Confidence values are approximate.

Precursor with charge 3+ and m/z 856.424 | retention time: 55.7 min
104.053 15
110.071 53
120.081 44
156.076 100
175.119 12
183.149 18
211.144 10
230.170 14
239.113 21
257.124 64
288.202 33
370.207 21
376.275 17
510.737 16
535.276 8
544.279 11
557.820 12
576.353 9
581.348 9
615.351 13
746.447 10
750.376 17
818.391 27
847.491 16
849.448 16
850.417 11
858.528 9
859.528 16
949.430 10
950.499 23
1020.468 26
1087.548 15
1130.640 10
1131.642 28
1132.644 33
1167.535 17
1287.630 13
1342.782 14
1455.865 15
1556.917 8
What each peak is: {"175.119": "y1 +R", "288.202": "y2 +L", "750.376": "y6", "849.448": "y7 +V", "950.499": "y8 +T", "1087.548": "y9 +H", "544.279": "y9²⁺", "1287.630": "y11 +AE", "818.391": "b5", "949.430": "b6 +M", "1020.468": "b7 +A", "1167.535": "b8 +F", "535.276": "y9-H2O²⁺", "850.417": "prec-H2O³⁺", "239.113": "int(HT)", "104.053": "imm(M)", "110.071": "imm(H)", "120.081": "imm(F)", "230.170": "tag ion"}
Sequence: [+229.1629]-ENMVDMAFIAEHTVGFEELR
ID confidence: 0.99
Molecular formula: C110[13C]4H176N27[15N]O35S2 | Explained intensity: 46% | Bonds covered: 11 of 19 | Protein's organism: Oceanidesulfovibrio marinus | Precursor neutral mass: 2566.250 Da | Residues whose order the peaks leave open: E1-D5, A10-E11, G15-E18

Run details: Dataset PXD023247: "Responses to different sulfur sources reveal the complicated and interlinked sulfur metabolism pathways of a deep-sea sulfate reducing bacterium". Origin (species): Oceanidesulfovibrio marinus. Sample details: run type: fraction series; strain: CS1; material: cells. Digestion was done with trypsin. Recorded with HCD fragmentation (instrument: Q Exactive Plus).